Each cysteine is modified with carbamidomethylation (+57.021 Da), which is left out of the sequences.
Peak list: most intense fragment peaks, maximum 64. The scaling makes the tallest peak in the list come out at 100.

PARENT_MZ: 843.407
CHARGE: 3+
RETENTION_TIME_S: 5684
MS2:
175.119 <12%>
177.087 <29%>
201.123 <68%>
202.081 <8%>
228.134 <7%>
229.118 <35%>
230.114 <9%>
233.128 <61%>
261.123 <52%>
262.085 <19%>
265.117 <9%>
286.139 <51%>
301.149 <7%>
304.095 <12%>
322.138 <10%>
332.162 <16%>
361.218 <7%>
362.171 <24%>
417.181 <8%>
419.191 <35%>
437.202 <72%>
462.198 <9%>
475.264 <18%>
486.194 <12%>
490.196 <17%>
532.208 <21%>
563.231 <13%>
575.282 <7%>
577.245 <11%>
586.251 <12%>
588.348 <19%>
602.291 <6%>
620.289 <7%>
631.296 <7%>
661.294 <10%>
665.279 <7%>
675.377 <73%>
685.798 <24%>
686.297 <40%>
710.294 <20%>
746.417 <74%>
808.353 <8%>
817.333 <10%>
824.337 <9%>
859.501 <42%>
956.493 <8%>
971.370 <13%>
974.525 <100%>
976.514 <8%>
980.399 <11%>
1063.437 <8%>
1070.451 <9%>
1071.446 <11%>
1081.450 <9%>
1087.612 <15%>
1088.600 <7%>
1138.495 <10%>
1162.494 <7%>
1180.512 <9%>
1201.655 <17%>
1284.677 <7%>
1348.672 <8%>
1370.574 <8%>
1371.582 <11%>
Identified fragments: 175.119 -> y1, 201.123 -> a2, 202.081 -> internal NS, 228.134 -> internal NL, 229.118 -> b2, 262.085 -> internal M[+15.9949]N, 265.117 -> internal TY, 286.139 -> b3, 301.149 -> internal NSV, 304.095 -> internal GMD, 361.218 -> y3, 417.181 -> b4, 462.198 -> internal TVM[+15.9949]N, 475.264 -> y4, 490.196 -> internal M[+15.9949]NLD, 532.208 -> b5, 588.348 -> y5, 675.377 -> y6, 746.417 -> y7, 817.333 -> b8, 859.501 -> y8, 974.525 -> y9, 980.399 -> b9, 1063.437 -> b10-18, 1081.450 -> b10, 1087.612 -> y10, 1162.494 -> b11-18, 1180.512 -> b11, 1201.655 -> y11, 1348.672 -> y12
Proposed peptides:
- DLGMDPSTYTVM[+15.9949]NLDLASLNSVR | 99%
Modified residues: oxidation on M12 | Formula: C106H174N28O39S2 | Calculated monoisotopic mass: 2527.1934 Da | Explained intensity: 55% | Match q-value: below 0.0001 | Protein match: protochlorophyllide reductase (POR, D8LBZ8) | Residues: 133-155 | Species: Ectocarpus siliculosus | Order not shown by the fragments: D1-L2, P6-T8, S21-V22
Likely interfering peptide: LAM[+15.9949]CAFGGM[+15.9949]VTQAVLTNSGFPYTG, charge 3, m/z 842.39; its peaks: 177.087 -> y2, 332.162 -> b3, 437.202 -> y4, 563.231 -> b5, 710.294 -> b6, 824.337 -> b8, 1070.451 -> b10

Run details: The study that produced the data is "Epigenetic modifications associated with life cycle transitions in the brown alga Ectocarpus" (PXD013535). This sample is of Ectocarpus siliculosus origin. Sample details: strain: Ec32; material: histones from isolated nuclei; extract: acid-extracted histones, SDS-PAGE gel band, protease digest. Enzyme: trypsin. These are HCD spectra acquired on Q Exactive HF-X.